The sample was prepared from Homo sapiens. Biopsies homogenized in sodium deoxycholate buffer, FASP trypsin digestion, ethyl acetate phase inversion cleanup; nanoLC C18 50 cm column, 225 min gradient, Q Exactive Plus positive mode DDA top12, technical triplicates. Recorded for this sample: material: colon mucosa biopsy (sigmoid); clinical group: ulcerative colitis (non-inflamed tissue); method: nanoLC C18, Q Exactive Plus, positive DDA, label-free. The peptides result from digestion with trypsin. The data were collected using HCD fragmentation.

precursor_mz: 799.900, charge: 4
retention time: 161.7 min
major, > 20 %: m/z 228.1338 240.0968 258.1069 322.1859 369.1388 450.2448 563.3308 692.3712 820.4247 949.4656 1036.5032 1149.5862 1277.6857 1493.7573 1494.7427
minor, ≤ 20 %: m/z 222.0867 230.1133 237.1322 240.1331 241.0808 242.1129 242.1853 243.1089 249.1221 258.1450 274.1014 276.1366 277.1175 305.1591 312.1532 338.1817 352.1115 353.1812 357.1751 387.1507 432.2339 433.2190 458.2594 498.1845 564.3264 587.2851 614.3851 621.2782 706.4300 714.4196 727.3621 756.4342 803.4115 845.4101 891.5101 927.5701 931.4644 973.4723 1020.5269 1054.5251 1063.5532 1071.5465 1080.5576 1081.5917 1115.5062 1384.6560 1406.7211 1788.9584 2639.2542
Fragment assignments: y2 = 322.19, y3 = 450.24, y4 = 563.33, y5 = 692.37, y6 = 820.42, y7 = 949.47, y8 = 1036.50, y9 = 1149.59, y10 = 1277.69, y11 = 1406.72, y12 = 1493.76, b2 = 228.13, b3 = 357.18, b6 = 727.36, b18^2+ = 1080.56, y2-NH3 = 305.16, y3-H2O = 432.23, y3-NH3 = 433.22, y5-NH3^2+ = 338.18, y6-NH3 = 803.41, y7-H2O = 931.46, int. QE-CO = 230.11, int. QE-H2O = 240.10, int. EK-H2O = 240.13, int. LK = 242.19, int. QN = 243.11, int. EF-CO = 249.12, int. QE = 258.11, int. EK = 258.15, int. EF = 277.12, int. EQE-H2O = 369.14, int. EQE = 387.15, int. ELKS = 458.26
Sequence: VQEQELKSEFEQNLSEKLSEQELQFR as its M+1 isotope (90%)
Mods: none; Elemental formula: C138H219N37O50; Matched intensity: 74%; Bond coverage: 14 of 25; Source protein: MICOS complex subunit MIC60 (IMMT, Q16891); Position in protein: 500-525; Protein's organism: Homo sapiens; Observed mass: 3195.571 Da (M+1 peak); Order taken from the database: V1-Q2, Q4-L6, K7-L14, F25-R26